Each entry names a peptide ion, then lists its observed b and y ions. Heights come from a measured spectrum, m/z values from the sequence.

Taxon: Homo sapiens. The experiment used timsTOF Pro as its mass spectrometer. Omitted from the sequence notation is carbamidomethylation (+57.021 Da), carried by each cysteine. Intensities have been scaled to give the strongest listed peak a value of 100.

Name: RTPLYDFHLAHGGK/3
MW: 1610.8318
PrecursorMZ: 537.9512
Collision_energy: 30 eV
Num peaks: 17
261.156 29 y3
398.215 52 y4
433.735 77 y8++
468.293 51 b4
469.252 100 y5
491.249 49 y9++
515.759 33 b8++
572.301 23 b9++
582.336 51 y6
607.819 37 b10++
631.356 14 b5
719.395 30 y7
728.373 55 y13++
733.370 21 b13++
746.383 65 b6
866.463 19 y8
893.452 34 b7

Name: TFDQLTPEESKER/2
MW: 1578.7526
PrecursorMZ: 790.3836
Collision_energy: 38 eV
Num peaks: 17
249.123 23 b2
364.150 10 b3
432.257 14 y3
492.209 34 b4
519.289 11 y4
605.293 10 b5
648.331 4 y5
706.341 33 b6
777.374 11 y6
803.393 14 b7
874.427 100 y7
932.436 2 b8
975.474 40 y8
1061.479 2 b9
1088.558 8 y9
1216.617 8 y10
1331.644 11 y11

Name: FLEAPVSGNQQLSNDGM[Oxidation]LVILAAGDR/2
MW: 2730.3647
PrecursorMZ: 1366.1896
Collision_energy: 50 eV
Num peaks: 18
347.167 51 y3
390.202 39 b3
418.204 54 y4
461.239 72 b4
489.242 100 y5
558.292 10 b5
602.326 47 y6
657.361 38 b6
715.410 19 y7
744.393 16 b7
801.414 48 b8
814.478 28 y8
915.457 19 b9
1043.516 50 b10
1131.619 20 y11
1171.574 39 b11
1447.721 27 y14
1485.733 22 b14

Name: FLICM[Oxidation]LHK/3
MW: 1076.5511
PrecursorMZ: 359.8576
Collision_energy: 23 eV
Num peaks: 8
284.172 72 y2
352.665 71 y5++
397.256 42 y3
409.207 100 y6++
466.230 62 b7++
544.291 36 y4
704.322 95 y5
817.406 32 y6

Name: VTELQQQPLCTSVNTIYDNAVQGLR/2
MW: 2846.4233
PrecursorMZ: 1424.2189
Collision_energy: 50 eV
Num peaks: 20
288.203 87 y2
345.224 96 y3
443.250 52 b4
473.283 100 y4
571.309 63 b5
572.352 38 y5
643.389 42 y6
699.367 30 b6
757.432 76 y7
827.426 86 b7
872.458 42 y8
1035.522 50 y9
1037.563 46 b9
1148.606 17 y10
1197.593 10 b10
1249.654 21 y11
1298.641 46 b11
1363.696 20 y12
1462.765 42 y13
1484.741 41 b13

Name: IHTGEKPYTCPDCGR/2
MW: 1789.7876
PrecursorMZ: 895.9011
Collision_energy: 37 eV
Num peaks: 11
232.140 61 y2
251.150 66 b2
352.198 23 b3
392.171 75 y3
538.262 48 b5
604.251 63 y5
666.357 100 b6
926.473 27 b8
1027.521 44 b9
1028.392 34 y8
1125.445 50 y9

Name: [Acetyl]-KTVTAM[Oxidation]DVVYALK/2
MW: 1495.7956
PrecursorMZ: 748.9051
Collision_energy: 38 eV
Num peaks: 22
260.197 57 y2
272.160 100 b2
331.234 28 y3
371.229 94 b3
472.277 74 b4
494.297 86 y4
543.314 89 b5
593.366 41 y5
690.349 57 b6
692.434 53 y6
805.376 48 b7
807.461 13 y7
904.444 40 b8
954.496 31 y8
1003.513 68 b9
1025.534 28 y9
1126.581 62 y10
1166.576 22 b10
1225.650 41 y11
1237.613 26 b11
1326.697 52 y12
1350.697 14 b12

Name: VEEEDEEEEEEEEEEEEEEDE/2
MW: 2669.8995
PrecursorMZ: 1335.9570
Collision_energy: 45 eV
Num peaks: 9
392.130 50 y3
521.173 48 y4
650.215 67 y5
779.258 68 y6
908.300 100 y7
1037.343 61 y8
1166.385 17 y9
1295.428 38 y10
1424.471 35 y11

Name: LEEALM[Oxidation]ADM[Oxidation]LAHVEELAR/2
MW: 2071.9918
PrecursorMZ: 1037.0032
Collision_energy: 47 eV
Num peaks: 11
243.134 23 b2
443.214 34 b4
488.283 37 y4
556.298 10 b5
703.333 100 b6
716.394 28 y6
853.453 23 y7
889.397 9 b8
924.490 21 y8
1037.574 30 y9
1184.609 48 y10

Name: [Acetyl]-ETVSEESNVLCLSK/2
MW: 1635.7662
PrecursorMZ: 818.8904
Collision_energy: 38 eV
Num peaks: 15
372.177 82 b3
507.260 41 y4
588.251 100 b5
620.344 82 y5
717.294 73 b6
719.412 70 y6
804.326 98 b7
833.455 38 y7
920.487 46 y8
1017.437 70 b9
1049.530 39 y9
1130.521 23 b10
1178.572 20 y10
1265.604 91 y11
1364.673 57 y12

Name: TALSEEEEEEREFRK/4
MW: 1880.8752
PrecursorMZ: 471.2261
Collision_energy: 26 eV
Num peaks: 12
368.217 30 y5++
373.208 35 b4
432.738 28 y6++
450.282 37 y3
497.259 39 y7++
502.251 23 b5
561.781 57 y8++
626.302 47 y9++
631.293 34 b6
690.823 29 y10++
755.344 28 y11++
798.860 100 y12++